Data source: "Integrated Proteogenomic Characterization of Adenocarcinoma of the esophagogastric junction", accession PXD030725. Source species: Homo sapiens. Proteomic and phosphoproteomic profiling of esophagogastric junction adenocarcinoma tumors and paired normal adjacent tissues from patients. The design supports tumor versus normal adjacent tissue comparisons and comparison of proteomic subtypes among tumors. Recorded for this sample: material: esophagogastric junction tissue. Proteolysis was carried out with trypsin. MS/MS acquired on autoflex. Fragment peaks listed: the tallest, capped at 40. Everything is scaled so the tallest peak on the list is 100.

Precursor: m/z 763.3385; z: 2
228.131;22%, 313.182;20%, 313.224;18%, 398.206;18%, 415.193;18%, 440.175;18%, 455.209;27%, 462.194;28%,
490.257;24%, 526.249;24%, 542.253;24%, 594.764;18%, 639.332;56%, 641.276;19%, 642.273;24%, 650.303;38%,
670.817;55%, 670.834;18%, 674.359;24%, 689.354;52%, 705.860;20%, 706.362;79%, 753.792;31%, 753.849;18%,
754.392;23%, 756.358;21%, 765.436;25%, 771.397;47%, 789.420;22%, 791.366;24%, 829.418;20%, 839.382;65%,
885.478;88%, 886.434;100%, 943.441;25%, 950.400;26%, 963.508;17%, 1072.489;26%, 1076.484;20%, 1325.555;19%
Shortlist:
* SLNNFC(+57.02)SQIGDDR: 0.60
Observed mass: 1524.662 Da
Peak labels: y4 462.194, y8 950.400, y11 1325.555